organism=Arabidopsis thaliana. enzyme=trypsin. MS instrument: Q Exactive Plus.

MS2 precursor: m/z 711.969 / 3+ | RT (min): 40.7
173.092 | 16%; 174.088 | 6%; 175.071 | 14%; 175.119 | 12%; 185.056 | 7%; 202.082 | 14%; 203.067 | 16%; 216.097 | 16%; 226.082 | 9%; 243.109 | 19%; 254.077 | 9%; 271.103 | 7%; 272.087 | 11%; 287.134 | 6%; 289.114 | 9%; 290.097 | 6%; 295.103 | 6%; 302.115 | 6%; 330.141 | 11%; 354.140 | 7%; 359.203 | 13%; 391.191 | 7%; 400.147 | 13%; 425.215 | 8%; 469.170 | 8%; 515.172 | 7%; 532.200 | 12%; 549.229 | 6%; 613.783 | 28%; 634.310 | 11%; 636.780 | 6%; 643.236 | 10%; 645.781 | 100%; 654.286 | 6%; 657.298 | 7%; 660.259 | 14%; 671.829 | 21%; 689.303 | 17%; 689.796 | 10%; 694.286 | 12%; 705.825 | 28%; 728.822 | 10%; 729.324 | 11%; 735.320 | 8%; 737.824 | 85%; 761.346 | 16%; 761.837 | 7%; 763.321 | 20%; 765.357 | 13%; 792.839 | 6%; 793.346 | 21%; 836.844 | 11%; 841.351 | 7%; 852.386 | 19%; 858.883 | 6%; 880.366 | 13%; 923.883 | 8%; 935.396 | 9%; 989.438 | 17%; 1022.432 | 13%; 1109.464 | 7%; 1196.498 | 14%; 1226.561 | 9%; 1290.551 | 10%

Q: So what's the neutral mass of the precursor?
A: Evaluating 3 × (m/z − 1.00728) gives 2132.885 Da.

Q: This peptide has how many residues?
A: 20 residues long.

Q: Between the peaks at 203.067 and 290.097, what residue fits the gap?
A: Gap 87.030: serine (S), residue mass 87.032.

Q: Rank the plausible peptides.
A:
1. DSSQNQPSPGM(ox)HSMSSTPSR (high, 98%)

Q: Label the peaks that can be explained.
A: a2 175.071, y1 175.119, b2-H2O 185.056, b2 203.067, SQ internal 216.097, QN internal 243.109, b3-H2O 272.087, b3 290.097, PGM(ox) internal 302.115, SQN internal 330.141, y3 359.203, b4-H2O 400.147, b5-NH3 515.172, b5 532.200, y12-CH4SO++ 613.783, y6 634.310, y12-H2O++ 636.780, b6-NH3 643.236, y12++ 645.781, y13-CH4SO++ 657.298, b6 660.259, y13++ 689.303, y14-CH4SO++ 705.825, y14-H2O++ 728.822, y14-H2O++ isotope 729.324, y14++ 737.824, y7 765.357, y15-H2O++ 792.839, y15-NH3++ 793.346, y8 852.386, y16++ 858.883, y9 989.438, y12-CH4SO 1226.561, y12 1290.551

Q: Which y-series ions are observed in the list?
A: y1, y3, y6, y7, y8, y9, y12, y13, y14 and y16.

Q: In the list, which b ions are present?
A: b2, b3, b5 and b6.

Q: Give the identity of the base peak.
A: That's y12++ at m/z 645.781, in other words the last 12 residues (PGMHSMSSTPSR), charge 2+.